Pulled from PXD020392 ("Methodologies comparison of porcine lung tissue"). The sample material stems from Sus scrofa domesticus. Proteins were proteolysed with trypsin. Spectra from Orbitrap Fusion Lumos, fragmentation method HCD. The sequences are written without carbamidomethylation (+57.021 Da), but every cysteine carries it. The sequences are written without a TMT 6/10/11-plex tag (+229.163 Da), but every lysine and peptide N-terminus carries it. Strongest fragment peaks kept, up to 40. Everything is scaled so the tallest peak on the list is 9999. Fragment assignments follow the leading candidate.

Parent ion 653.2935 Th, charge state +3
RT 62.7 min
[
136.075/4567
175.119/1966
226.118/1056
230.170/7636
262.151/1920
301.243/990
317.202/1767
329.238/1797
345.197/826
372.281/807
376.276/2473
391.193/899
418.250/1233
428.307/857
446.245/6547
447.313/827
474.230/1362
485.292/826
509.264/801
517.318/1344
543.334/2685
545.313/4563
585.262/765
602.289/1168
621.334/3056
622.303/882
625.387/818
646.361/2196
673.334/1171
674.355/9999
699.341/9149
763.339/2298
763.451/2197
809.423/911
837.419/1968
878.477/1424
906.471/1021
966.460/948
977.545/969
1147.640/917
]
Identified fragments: 175.119 -> y1, 262.151 -> y2, 391.193 -> y3, 763.339 -> y6, 317.202 -> b1, 446.245 -> b2, 545.313 -> b3, 674.355 -> b4, 837.419 -> b5, 966.460 -> b6, 474.230 -> y4-CH4SO, 602.289 -> y5-CH4SO, 699.341 -> y6-CH4SO, 418.250 -> a2, 517.318 -> a3, 646.361 -> a4, 809.423 -> a5, 226.118 -> internal PQ, 136.075 -> immonium Y, 230.170 -> whole tag
Peptide: SEVEYENDPQM[+15.9949]ESR (confidence 99%)
Chemical formula: C77[13C]4H125N20[15N]O33S
Error: +0.7 ppm
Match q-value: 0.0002
Observed mass: 1956.859 Da
Order not fixed by the main ion series: N7-D8, P9-M11